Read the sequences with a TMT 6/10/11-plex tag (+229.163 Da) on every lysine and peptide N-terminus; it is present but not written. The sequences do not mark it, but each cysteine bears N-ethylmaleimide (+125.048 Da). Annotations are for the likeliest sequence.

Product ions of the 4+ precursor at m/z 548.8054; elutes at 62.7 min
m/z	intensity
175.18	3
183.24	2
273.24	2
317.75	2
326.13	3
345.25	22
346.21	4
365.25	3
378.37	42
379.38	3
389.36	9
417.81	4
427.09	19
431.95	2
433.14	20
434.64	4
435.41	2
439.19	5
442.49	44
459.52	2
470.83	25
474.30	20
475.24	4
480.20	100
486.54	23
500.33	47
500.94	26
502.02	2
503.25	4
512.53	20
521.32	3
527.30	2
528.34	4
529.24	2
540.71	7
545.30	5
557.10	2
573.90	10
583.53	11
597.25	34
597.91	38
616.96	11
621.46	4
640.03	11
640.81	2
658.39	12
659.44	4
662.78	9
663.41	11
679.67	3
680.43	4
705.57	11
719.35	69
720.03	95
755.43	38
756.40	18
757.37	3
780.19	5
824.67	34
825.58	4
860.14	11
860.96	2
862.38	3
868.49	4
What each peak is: y1 at 175.18, y3 at 345.25, y7^2+ at 378.37, b9^3+ at 442.49, y4 at 474.30, y4 iso1 at 475.24, b10^3+ at 480.20, b7^2+ at 500.33, b11^3+ at 512.53, y5-H2O at 527.30, y5 at 545.30, b13^3+ at 573.90, y10^2+ at 597.25, b14^3+ at 616.96, y6 at 658.39, y6 iso1 at 659.44, b9^2+ at 662.78, b10^2+ at 719.35, y7 at 755.43, y7 iso1 at 756.40, b12^2+ at 824.67, b13^2+ at 860.14, b6 at 862.38, y8 at 868.49
Interpretation: LGPHIDHPCLPLAEAVR
Confidence: 99%
Also possible: -
Modified residues: only the fixed ones
Elemental formula: C96[13C]4H159N26[15N]O26S
Backbone bonds with an ion: 9 of 16
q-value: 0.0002
From protein: E3 ubiquitin-protein ligase TRIM56 (Trim56, Q80VI1)
Location: 194-210
Species: Mus musculus
Precursor neutral mass: 2191.192 Da
Order not fixed by the main ion series: L1-D6, P8-C9, A15-V16

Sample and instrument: organism=Mus musculus. Digestion of the proteins employed trypsin. Instrument: LTQ Orbitrap Velos; fragmentation: CID. MS2 resolution: low (0.5 m/z tolerance).